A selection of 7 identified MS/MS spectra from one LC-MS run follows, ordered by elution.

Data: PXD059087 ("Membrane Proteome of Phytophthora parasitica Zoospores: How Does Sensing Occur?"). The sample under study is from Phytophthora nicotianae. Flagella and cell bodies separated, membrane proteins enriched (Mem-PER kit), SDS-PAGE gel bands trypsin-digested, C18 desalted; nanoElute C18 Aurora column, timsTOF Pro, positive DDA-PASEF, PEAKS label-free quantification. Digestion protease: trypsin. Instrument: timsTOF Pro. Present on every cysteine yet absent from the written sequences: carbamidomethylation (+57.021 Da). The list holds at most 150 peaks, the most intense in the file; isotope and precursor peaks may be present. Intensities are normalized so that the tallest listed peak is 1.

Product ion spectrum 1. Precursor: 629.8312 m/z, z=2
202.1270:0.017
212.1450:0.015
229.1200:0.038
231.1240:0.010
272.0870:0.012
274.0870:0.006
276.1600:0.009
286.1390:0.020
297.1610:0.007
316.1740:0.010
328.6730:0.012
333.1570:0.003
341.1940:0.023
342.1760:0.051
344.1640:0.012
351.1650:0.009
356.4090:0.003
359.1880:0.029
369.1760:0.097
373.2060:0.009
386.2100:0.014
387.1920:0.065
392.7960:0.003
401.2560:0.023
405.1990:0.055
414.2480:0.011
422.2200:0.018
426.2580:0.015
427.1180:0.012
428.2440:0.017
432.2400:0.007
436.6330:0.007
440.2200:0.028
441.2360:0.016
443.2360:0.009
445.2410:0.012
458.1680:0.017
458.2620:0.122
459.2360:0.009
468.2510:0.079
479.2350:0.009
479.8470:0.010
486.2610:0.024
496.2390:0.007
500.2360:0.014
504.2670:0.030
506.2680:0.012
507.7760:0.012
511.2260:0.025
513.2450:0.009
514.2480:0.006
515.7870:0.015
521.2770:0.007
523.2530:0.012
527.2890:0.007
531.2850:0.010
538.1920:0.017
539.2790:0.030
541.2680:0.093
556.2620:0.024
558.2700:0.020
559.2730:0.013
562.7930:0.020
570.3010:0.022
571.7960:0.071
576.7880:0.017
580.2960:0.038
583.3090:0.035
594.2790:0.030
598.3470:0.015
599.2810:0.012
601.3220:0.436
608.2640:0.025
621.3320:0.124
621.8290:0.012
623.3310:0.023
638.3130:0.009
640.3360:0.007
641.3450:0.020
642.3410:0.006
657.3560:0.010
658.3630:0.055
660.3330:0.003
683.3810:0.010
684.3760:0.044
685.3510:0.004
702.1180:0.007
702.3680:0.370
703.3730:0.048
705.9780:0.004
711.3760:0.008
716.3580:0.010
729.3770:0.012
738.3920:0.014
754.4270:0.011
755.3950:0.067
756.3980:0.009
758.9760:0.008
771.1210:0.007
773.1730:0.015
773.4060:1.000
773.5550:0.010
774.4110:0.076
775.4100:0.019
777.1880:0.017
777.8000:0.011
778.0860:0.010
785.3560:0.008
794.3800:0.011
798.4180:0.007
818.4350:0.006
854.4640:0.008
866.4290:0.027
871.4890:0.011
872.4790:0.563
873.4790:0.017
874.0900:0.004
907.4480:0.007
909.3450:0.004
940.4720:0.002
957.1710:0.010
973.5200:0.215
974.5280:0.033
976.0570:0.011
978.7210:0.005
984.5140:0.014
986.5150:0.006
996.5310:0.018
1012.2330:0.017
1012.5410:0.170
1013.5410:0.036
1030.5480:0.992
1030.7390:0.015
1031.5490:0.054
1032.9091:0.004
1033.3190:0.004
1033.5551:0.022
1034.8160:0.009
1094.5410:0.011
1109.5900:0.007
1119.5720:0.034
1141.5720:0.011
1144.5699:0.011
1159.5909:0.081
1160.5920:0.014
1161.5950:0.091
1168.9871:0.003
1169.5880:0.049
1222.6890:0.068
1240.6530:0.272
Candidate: VEGTVATPVEEK
Estimated probability: 0.99
Molecular formula: C54H91N13O21
Bonds covered: 10 of 11
What each peak is: y2 = 276.1600, y3 = 405.1990, y4 = 504.2670, y5 = 601.3220, y6 = 702.3680, y7 = 773.4060, y8 = 872.4790, y9 = 973.5200, y10 = 1030.5480, y11 = 1159.5909, y11++ = 580.2960, b2 = 229.1200, b3 = 286.1390, b4 = 387.1920, b5 = 486.2610, b8 = 755.3950, b9 = 854.4640, y5-H2O = 583.3090, y6-NH3 = 685.3510, y10-H2O = 1012.5410, y11-H2O = 1141.5720, b4-H2O = 369.1760, b5-H2O = 468.2510, b6-H2O = 539.2790, b7-H2O = 640.3360, b11-H2O = 1094.5410, a5 = 458.2620, internal TVAT = 373.2060, y6 13C = 703.3730, b8 13C = 756.3980, y7 13C = 774.4110, y7 13C2 = 775.4100, y8 13C = 873.4790, y9 13C = 974.5280, y10-H2O 13C = 1013.5410, y10 13C = 1031.5490, y11 13C = 1160.5920

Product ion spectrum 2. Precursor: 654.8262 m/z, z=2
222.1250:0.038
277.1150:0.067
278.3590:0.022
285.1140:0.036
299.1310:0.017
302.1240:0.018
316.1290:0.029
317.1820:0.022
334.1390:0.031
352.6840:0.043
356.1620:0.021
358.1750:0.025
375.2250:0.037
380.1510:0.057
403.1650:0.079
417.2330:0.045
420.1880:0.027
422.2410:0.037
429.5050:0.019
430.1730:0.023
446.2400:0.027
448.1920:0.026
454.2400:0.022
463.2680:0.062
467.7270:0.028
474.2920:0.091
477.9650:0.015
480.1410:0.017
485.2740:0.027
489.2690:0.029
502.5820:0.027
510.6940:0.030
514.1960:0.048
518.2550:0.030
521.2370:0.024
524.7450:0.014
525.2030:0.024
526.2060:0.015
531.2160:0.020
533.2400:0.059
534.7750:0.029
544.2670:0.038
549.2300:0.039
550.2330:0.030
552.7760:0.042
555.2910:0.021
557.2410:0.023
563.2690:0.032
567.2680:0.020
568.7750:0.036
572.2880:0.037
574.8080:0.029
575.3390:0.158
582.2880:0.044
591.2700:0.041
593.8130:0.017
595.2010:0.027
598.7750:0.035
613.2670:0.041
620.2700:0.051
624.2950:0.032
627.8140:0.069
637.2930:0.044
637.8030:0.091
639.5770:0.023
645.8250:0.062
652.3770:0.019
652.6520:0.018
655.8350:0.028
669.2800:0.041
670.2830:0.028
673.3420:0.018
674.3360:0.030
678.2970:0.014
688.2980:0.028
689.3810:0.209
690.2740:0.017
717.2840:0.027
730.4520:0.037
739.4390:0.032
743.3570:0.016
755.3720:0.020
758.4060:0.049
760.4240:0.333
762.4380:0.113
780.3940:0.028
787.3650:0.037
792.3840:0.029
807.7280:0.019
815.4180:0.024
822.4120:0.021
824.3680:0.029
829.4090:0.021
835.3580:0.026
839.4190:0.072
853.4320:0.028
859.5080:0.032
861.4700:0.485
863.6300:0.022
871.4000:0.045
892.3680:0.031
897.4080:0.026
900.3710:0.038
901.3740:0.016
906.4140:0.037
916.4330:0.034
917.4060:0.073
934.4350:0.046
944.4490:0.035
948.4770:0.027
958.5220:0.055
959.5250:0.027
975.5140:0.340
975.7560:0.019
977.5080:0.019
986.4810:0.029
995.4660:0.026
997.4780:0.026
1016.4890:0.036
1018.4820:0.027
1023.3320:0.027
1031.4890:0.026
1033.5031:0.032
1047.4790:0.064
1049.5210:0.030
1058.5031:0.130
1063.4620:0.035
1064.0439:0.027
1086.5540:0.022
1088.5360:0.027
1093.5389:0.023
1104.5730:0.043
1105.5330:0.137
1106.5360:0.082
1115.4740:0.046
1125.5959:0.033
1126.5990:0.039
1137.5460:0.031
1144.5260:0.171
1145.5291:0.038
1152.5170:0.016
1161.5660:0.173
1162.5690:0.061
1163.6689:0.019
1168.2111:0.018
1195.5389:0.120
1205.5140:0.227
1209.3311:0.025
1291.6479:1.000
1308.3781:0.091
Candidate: FGENTANTVVEK
Estimated probability: 0.99
Molecular formula: C56H89N15O21
Bonds covered: 10 of 11
What each peak is: y3 = 375.2250, y4 = 474.2920, y5 = 575.3390, y6 = 689.3810, y7 = 760.4240, y8 = 861.4700, y9 = 975.5140, y10 = 1104.5730, y10++ = 552.7760, y11 = 1161.5660, b3 = 334.1390, b4 = 448.1920, b5 = 549.2300, b6 = 620.2700, b8 = 835.3580, b9 = 934.4350, b10 = 1033.5031, y8-H2O++ = 422.2410, y10-H2O = 1086.5540, y10-NH3++ = 544.2670, y11-H2O++ = 572.2880, b3-H2O = 316.1290, b4-H2O = 430.1730, b5-H2O = 531.2160, b7-NH3 = 717.2840, b9-H2O = 916.4330, b9-NH3 = 917.4060, b10-NH3 = 1016.4890, b11-H2O = 1144.5260, a4 = 420.1880, a5 = 521.2370, parent-H2O++ = 645.8250, b5 13C = 550.2330, b11-H2O 13C = 1145.5291, y11 13C = 1162.5690

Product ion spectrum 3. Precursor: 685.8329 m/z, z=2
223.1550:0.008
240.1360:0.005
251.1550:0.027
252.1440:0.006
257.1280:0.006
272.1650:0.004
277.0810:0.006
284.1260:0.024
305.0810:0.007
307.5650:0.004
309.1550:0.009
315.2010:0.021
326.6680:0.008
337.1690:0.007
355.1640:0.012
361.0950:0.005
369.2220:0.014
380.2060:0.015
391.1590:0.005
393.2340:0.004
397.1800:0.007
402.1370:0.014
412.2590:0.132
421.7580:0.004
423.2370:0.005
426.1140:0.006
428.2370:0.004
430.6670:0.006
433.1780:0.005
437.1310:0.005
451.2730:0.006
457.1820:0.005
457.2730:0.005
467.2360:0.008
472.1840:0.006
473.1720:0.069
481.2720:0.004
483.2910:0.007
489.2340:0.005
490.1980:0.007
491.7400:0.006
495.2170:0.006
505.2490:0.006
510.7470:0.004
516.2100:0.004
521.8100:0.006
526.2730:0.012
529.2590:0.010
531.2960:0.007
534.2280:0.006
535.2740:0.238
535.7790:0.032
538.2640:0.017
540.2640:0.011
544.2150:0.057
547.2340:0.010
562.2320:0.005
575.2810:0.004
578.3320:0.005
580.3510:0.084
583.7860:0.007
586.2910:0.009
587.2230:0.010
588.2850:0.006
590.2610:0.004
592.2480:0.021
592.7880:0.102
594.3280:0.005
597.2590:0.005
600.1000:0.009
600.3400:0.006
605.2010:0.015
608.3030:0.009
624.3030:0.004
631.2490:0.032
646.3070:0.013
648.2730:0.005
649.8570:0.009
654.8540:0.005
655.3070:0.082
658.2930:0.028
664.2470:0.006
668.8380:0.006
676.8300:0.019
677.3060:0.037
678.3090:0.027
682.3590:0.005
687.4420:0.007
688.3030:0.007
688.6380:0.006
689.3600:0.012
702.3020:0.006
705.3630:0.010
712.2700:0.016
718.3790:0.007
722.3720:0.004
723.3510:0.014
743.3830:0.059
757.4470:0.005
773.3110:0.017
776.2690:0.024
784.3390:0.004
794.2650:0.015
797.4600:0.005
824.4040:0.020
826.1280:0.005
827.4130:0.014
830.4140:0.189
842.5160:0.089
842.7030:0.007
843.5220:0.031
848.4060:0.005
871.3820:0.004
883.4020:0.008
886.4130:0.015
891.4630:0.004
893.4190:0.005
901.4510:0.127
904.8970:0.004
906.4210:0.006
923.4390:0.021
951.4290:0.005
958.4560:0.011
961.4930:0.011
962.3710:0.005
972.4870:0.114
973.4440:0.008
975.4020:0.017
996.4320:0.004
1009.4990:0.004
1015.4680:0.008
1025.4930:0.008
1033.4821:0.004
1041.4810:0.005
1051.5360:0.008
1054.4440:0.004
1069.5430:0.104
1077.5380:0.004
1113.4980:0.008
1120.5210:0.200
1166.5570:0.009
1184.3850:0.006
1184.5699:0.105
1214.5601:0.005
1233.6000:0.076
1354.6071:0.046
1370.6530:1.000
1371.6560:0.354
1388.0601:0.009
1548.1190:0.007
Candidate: HLFSYEQQYR
Estimated probability: 0.90
Molecular formula: C63H87N17O18
Bonds covered: 6 of 9
What each peak is: y5 = 723.3510, y6 = 886.4130, y7 = 973.4440, y8 = 1120.5210, y9 = 1233.6000, b2 = 251.1550, b8 = 1033.4821, y9-H2O++ = 608.3030, b3-H2O = 380.2060, b8-H2O = 1015.4680, b9-NH3++ = 590.2610, a2 = 223.1550, parent-H2O++ = 676.8300

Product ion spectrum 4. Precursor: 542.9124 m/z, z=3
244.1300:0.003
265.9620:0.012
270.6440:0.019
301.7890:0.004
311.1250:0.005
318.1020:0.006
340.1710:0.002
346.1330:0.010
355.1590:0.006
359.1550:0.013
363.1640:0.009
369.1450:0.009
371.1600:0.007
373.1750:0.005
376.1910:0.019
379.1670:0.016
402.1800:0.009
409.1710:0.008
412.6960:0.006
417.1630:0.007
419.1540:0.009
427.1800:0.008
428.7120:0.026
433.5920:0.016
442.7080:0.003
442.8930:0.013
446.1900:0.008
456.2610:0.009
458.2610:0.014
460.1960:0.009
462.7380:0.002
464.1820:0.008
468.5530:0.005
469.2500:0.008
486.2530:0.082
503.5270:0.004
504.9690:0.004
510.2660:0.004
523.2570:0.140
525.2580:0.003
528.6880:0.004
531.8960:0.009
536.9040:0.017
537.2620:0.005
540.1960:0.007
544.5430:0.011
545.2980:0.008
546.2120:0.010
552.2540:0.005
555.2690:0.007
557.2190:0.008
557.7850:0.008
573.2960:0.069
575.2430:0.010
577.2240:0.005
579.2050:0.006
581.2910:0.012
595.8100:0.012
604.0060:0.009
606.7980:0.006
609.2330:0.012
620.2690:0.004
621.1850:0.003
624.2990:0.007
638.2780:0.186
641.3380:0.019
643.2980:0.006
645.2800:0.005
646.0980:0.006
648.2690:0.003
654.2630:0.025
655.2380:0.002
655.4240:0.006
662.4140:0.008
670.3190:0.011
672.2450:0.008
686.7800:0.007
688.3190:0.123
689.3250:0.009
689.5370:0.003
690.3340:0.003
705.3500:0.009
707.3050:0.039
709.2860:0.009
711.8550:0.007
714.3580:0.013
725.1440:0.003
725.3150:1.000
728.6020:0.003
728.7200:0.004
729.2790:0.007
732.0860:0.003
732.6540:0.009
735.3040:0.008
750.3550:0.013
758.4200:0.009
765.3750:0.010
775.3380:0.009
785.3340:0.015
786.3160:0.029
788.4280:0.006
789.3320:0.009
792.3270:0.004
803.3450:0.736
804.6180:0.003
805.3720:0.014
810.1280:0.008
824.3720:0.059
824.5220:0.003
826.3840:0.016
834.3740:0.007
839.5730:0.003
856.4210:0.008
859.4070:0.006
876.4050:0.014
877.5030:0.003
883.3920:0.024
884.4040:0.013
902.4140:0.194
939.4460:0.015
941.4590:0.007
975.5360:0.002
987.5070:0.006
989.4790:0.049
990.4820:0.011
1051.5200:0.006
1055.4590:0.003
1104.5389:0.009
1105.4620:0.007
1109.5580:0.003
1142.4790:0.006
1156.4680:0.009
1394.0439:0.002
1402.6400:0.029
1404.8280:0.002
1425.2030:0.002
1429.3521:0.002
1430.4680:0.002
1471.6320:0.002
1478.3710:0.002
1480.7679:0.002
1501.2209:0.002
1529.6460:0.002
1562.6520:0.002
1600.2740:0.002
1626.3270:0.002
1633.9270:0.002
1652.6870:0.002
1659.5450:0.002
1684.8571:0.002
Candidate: KEDISDDVSDFNDK
Estimated probability: 0.99
Molecular formula: C67H103N17O30
Bonds covered: 9 of 13
What each peak is: y3 = 376.1910, y4 = 523.2570, y5 = 638.2780, y6 = 725.3150, y6++ = 363.1640, y7 = 824.3720, y7++ = 412.6960, b3 = 373.1750, b4 = 486.2530, b5 = 573.2960, b6 = 688.3190, b7 = 803.3450, b7++ = 402.1800, b8 = 902.4140, y2-H2O = 244.1300, y3-NH3 = 359.1550, y5-H2O = 620.2690, y5-NH3++ = 311.1250, y6-H2O = 707.3050, b3-H2O = 355.1590, b5-H2O = 555.2690, b6-H2O = 670.3190, b7-H2O = 785.3340, b7-NH3 = 786.3160, b8-H2O++ = 442.7080, a4 = 458.2610, a5 = 545.2980, parent-H2O+++ = 536.9040, internal SDDV = 417.1630, internal SDFN = 464.1820, b6 13C = 689.3250, b6 13C2 = 690.3340

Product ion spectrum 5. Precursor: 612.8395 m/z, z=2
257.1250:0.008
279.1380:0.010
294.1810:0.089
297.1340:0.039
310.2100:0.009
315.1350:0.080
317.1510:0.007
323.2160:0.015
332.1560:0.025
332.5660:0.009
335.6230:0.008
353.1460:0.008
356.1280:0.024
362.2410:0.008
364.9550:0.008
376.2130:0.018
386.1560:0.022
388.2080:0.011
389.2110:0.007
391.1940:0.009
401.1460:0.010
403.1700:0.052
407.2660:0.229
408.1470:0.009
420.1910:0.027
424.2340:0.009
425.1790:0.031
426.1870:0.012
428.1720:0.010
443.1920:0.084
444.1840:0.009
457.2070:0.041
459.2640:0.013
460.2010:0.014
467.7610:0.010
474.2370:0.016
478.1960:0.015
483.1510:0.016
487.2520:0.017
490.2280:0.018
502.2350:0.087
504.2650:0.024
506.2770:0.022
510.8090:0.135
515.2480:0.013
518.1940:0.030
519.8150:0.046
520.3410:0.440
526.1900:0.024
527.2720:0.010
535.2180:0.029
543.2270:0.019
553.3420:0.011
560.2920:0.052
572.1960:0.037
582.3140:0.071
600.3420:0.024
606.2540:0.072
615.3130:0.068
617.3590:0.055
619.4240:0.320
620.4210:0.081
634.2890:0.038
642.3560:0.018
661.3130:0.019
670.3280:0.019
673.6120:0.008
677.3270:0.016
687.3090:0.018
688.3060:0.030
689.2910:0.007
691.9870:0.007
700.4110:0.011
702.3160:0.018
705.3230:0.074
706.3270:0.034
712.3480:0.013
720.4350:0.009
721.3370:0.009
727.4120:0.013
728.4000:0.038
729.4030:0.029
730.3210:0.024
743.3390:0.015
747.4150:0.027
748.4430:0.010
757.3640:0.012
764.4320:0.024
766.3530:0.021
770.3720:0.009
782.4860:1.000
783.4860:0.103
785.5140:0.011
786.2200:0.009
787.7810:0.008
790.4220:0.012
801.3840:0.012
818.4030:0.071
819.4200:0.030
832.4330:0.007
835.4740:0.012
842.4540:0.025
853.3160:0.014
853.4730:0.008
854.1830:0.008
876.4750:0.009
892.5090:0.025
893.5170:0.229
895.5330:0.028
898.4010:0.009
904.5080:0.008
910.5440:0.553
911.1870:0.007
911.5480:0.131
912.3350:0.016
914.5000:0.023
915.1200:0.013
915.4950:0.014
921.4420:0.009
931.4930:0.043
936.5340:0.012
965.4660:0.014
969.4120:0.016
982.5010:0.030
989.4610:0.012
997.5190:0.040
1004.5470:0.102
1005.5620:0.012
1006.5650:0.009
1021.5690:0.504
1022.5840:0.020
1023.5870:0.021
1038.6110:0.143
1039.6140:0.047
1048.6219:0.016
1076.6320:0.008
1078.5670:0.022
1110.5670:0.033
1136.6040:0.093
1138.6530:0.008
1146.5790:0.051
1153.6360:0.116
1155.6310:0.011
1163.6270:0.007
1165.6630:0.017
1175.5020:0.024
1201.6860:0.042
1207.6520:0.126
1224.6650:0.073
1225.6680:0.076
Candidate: ADQQYVLLFK
Estimated probability: 0.99
Molecular formula: C58H89N13O16
Bonds covered: 9 of 9
Protein match: Dynein light chain (AM587_10004068, W2MNG3)
Position in protein: 105-114
Species: Phytophthora nicotianae
What each peak is: y2 = 294.1810, y3 = 407.2660, y4 = 520.3410, y5 = 619.4240, y5++ = 310.2100, y6 = 782.4860, y7 = 910.5440, y8 = 1038.6110, y8++ = 519.8150, y9 = 1153.6360, b3 = 315.1350, b4 = 443.1920, b5 = 606.2540, b6 = 705.3230, b7 = 818.4030, b8 = 931.4930, b9 = 1078.5670, y7-NH3 = 893.5170, y8-NH3 = 1021.5690, y9-NH3 = 1136.6040, b4-H2O = 425.1790, b6-H2O = 687.3090, b6-NH3 = 688.3060, b7-NH3 = 801.3840, a6 = 677.3270, parent = 1224.6650, internal QQ = 257.1250, internal QQY = 420.1910, internal DQQY = 535.2180, b6 13C = 706.3270, y6 13C = 783.4860, y7 13C = 911.5480, y8 13C = 1039.6140, parent 13C = 1225.6680

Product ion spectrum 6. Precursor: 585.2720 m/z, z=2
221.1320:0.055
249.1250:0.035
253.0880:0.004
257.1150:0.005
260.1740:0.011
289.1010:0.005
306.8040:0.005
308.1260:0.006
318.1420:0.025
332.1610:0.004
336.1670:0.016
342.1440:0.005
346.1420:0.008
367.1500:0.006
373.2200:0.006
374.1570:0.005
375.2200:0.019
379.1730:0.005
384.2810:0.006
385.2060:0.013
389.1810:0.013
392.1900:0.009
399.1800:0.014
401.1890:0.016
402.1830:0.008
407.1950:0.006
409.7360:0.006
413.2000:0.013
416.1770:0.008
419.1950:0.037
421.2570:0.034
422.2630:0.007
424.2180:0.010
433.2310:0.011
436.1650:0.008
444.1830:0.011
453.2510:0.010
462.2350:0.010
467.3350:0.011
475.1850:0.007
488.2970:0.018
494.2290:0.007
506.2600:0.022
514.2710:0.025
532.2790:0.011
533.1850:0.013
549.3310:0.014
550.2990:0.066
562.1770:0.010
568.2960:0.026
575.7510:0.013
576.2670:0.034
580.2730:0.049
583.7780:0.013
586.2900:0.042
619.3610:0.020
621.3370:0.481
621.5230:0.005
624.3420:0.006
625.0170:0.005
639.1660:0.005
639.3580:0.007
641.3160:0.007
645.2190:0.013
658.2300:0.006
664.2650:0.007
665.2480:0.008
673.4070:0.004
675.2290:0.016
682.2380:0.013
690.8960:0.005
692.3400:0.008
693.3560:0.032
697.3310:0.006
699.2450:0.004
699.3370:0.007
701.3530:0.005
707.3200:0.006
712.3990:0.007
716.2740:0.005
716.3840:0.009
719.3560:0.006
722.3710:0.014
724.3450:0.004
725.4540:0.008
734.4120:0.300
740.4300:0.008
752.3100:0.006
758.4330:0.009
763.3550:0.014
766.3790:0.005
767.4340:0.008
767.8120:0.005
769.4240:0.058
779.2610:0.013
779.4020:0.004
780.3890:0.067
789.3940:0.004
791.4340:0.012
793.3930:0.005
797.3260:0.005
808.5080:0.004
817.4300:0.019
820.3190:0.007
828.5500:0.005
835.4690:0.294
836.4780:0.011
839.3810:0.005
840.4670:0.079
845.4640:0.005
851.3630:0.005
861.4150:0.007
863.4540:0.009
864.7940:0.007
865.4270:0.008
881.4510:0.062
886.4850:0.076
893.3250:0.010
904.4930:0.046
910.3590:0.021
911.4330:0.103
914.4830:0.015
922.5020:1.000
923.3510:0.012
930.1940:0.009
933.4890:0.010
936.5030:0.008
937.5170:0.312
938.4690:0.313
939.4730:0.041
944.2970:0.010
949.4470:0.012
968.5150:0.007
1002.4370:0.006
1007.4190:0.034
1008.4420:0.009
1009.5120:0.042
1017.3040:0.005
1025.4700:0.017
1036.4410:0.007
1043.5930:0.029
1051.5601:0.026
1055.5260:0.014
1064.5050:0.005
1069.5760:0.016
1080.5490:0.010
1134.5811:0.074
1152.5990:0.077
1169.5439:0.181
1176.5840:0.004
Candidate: CAGFDMIDLK
Estimated probability: 0.90
Molecular formula: C50H80N12O16S2
Bonds covered: 8 of 9
What each peak is: y3 = 375.2200, y5 = 619.3610, y7 = 881.4510, y8 = 938.4690, y9 = 1009.5120, b3 = 289.1010, b4 = 436.1650, b6 = 682.2380, b8 = 910.3590, y6-H2O = 716.3840, y7-H2O = 863.4540, b5-H2O = 533.1850, parent-H2O++ = 576.2670, parent = 1169.5439, y8 13C = 939.4730
Likely interfering peptide: TFSTIAEFVR/2 at m/z 585.81, with b2 = 249.1250, y3 = 421.2570, y4 = 550.2990, y5 = 621.3370, y7 = 835.4690, y8 = 922.5020, y9 = 1069.5760

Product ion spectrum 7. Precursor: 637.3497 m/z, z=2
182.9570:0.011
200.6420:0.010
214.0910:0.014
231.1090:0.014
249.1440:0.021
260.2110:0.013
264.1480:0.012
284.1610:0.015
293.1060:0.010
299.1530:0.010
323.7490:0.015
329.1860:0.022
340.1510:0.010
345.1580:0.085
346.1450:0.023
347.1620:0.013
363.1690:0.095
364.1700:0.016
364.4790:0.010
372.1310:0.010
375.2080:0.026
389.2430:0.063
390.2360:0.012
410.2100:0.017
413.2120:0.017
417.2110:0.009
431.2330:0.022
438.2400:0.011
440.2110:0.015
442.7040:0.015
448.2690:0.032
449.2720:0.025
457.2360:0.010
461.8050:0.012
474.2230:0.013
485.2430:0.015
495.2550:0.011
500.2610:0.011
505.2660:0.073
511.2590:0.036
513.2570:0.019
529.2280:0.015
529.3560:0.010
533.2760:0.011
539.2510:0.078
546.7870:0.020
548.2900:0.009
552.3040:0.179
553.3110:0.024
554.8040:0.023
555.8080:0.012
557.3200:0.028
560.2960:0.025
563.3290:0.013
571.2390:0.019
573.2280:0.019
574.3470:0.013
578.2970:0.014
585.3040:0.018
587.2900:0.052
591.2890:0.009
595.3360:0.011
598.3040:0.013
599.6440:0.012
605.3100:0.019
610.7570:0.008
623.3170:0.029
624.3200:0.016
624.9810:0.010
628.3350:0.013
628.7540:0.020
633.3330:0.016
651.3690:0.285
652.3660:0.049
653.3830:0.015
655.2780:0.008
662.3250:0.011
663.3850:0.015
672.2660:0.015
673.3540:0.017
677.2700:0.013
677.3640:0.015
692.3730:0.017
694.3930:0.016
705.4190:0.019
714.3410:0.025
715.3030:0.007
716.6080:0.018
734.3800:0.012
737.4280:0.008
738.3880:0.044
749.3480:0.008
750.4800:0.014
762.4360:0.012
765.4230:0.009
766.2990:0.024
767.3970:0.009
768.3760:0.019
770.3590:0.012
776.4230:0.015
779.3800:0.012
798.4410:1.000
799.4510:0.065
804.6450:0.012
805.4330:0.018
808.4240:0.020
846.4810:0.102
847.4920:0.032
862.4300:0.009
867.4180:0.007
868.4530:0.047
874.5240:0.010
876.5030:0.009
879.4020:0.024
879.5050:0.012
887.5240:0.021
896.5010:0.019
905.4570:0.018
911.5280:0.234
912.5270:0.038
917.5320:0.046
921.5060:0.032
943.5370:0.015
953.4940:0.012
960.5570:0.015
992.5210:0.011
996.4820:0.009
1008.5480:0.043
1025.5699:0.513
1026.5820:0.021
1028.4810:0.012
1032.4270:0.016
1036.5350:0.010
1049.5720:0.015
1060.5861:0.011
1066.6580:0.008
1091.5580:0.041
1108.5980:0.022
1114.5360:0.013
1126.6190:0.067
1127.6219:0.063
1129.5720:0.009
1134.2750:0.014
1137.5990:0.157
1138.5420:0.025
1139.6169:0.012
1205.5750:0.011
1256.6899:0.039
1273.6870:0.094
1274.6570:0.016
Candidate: FTNIFVYEIK
Estimated probability: 0.99
Molecular formula: C63H92N12O16
Bonds covered: 7 of 9
What each peak is: y3 = 389.2430, y4 = 552.3040, y5 = 651.3690, y6 = 798.4410, y7 = 911.5280, y8 = 1025.5699, y9 = 1126.6190, b3 = 363.1690, b5 = 623.3170, y8-NH3 = 1008.5480, y9-H2O = 1108.5980, y9-H2O++ = 554.8040, b3-H2O = 345.1580, b3-NH3 = 346.1450, b5-H2O = 605.3100, b8-H2O = 996.4820, parent-H2O++ = 628.3350, parent = 1273.6870, internal FVY = 410.2100, internal VYEI = 505.2660, internal FVYE = 539.2510, b3 13C = 364.1700, y4 13C = 553.3110, b5 13C = 624.3200, y6 13C = 799.4510, y7 13C = 912.5270, y8 13C = 1026.5820, y9 13C = 1127.6219